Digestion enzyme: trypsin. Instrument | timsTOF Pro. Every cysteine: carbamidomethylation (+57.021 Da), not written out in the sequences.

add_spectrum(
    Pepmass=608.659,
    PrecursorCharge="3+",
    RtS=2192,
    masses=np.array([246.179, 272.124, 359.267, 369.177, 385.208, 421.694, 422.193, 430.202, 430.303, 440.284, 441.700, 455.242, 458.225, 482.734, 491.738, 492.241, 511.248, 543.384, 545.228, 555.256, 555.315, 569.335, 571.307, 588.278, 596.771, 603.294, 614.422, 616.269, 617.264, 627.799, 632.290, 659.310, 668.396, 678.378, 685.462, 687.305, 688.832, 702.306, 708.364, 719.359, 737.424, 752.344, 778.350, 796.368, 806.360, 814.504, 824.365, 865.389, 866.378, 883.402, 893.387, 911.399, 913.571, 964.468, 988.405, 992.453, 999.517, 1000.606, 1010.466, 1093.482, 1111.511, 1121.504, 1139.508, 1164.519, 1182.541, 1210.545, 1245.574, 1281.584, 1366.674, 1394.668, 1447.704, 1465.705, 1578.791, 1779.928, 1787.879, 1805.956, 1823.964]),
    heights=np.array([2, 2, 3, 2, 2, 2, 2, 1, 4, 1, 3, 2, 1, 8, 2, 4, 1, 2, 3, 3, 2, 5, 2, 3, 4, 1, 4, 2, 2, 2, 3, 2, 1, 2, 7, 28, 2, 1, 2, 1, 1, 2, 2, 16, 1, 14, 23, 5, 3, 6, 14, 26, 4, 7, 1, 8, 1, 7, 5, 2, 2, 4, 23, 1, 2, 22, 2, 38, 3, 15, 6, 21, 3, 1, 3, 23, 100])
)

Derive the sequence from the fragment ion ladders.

Taking the precursor at m/z 608.659 with its charge of 3+, we get a neutral mass of 1822.955 Da.

y ions in order from the C-terminus, measured from water plus a proton (19.018):
y2 246.179: +227.161 = possibly K + V
y3 359.267: +113.088 = L/I
y4 430.303: +71.036 = A
y5 543.384: +113.081 = L/I
y6 614.422: +71.038 = A
y7 685.462: +71.040 = A
y8 814.504: +129.042 = E
y9 913.571: +99.067 = V
y10 1000.606: +87.035 = S
From the last y ion up to MH+: 823.36 = a stretch that the mass alone does not identify

b ladder, starting at 1.007 for a proton, read from the N-terminus:
b? 430.202: +429.195 = a stretch that the mass alone does not identify
b? 545.228: +115.026 = D
b? 616.269: +71.041 = A
b? 687.305: +71.036 = A
b? 824.365: +137.060 = H
b? 911.399: +87.034 = S
b? 1010.466: +99.067 = V
b? 1139.508: +129.042 = E
b? 1210.545: +71.037 = A
b? 1281.584: +71.039 = A
b? 1394.668: +113.084 = L/I
b? 1465.705: +71.037 = A
b? 1578.791: +113.086 = L/I
Remainder from the last b ion to MH+ minus water: 227.16 = possibly K + V

These singly charged ions give only part of the sequence: [429.195 Da]DAAHSVEAALAL[227.161 Da]. Leu and Ile weigh the same, so both are written L.

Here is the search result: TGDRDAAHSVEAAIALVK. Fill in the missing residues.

- TGDR: calculated 429.197, observed 429.195
- VK: calculated 227.163, observed 227.161
Peptide mass: 1822.954 Da (calculated).

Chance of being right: 99%
Ion assignments:
- 246.179: y_2
- 272.124: int(EAA)
- 359.267: y_3
- 385.208: int(EAAI)
- 430.202: b_4
- 430.303: y_4
- 543.384: y_5
- 545.228: b_5
- 569.335: y_11^2
- 588.278: a_6
- 596.771: b_12-18^2
- 614.422: y_6
- 616.269: b_6
- 632.290: b_13-18^2
- 659.310: a_7
- 685.462: y_7
- 687.305: b_7
- 688.832: b_14-18^2
- 796.368: a_8
- 806.360: b_8-18
- 814.504: y_8
- 824.365: b_8
- 883.402: a_9
- 893.387: b_9-18
- 911.399: b_9
- 913.571: y_9
- 992.453: b_10-18
- 1000.606: y_10
- 1010.466: b_10
- 1111.511: a_11
- 1121.504: b_11-18
- 1139.508: b_11
- 1210.545: b_12
- 1281.584: b_13
- 1366.674: a_14
- 1394.668: b_14
- 1447.704: b_15-18
- 1465.705: b_15
- 1578.791: b_16
- 1823.964: prec